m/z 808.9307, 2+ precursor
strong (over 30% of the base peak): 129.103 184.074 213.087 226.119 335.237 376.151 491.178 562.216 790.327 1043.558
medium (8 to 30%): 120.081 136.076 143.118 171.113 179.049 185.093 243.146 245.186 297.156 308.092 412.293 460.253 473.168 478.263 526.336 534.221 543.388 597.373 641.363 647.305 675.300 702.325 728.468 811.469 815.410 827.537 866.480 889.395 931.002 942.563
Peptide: PDYDALDVANKIGII
Certainty: firm
Mods: none
Formula: C73H117N17O24
Theoretical neutral mass: 1615.8457 Da
Precursor error: +0.7 ppm
Taxon: Mus musculus
Stretches of unproven order: P1-D2, A9-N10, K11-G13
Fragment matches: 136.076 (immonium Y), 143.118 (internal VA-28), 171.113 (internal VA), 185.093 (a2), 213.087 (b2), 243.146 (internal NK), 245.186 (y2), 376.151 (b3), 412.293 (internal KIGI), 473.168 (b4-18), 491.178 (b4), 534.221 (a5), 543.388 (y5), 562.216 (b5), 647.305 (a6), 675.300 (b6), 728.468 (y7), 790.327 (b7), 827.537 (y8), 889.395 (b8), 942.563 (y9)

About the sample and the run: Taxonomy: Mus musculus. Was there a digestion step? No, the peptides were measured without protease treatment. Fragment ions were generated by HCD.